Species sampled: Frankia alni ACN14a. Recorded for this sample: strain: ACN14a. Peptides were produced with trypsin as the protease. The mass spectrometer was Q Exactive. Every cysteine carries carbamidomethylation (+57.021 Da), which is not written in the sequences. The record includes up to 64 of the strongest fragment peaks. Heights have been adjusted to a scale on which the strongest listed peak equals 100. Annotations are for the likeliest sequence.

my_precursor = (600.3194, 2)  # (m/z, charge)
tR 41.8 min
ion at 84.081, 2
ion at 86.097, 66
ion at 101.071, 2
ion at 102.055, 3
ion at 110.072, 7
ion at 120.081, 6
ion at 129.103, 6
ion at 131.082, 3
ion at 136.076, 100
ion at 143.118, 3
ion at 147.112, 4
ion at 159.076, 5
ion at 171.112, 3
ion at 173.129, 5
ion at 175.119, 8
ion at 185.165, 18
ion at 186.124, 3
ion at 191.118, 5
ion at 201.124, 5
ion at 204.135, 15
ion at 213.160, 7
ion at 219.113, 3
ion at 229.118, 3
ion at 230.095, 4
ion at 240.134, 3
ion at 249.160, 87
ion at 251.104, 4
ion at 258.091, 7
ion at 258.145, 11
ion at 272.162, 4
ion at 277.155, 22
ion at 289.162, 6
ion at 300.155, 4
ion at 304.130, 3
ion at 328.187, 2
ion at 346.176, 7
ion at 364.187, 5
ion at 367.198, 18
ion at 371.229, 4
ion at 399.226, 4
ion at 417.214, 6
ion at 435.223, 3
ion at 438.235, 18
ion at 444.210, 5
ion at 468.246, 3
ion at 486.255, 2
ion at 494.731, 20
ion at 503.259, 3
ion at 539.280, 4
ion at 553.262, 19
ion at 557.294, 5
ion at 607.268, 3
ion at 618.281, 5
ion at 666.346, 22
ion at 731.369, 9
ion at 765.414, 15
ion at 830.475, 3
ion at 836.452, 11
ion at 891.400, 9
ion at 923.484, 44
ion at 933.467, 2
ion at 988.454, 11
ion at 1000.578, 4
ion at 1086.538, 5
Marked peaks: imm K-NH3 = 84.081, imm L/I = 86.097, y1-H2O = 129.103, internal-SA-CO = 131.082, imm Y = 136.076, internal-AV-CO = 143.118, y1 = 147.112, internal-SA = 159.076, internal-AV = 171.112, internal-VI-CO = 185.165, y2-H2O = 186.124, internal-ID-CO = 201.124, y2 = 204.135, internal-VI = 213.160, internal-ID = 229.118, internal-SAV-H2O = 240.134, a2 = 249.160, internal-YS = 251.104, internal-SAV = 258.145, b2 = 277.155, internal-IDA = 300.155, internal-VID = 328.187, b3-H2O = 346.176, b3 = 364.187, y3 = 367.198, internal-SAVI = 371.229, internal-AVID = 399.226, b4-H2O = 417.214, b4 = 435.223, y4 = 438.235, y5 = 553.262, y6 = 666.346, y7 = 765.414, y8 = 836.452, y9 = 923.484, y10 = 1086.538
Best candidate: LYSAVIDAYGK
Confidence: confident
Modified residues: none; Calculated monoisotopic mass: 1198.6234 Da; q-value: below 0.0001; Source protein: Amino acid ABC transporter (FRAAL3532, Q0RJY5); Observed mass: 1198.624 Da; Residues whose order the peaks leave open: none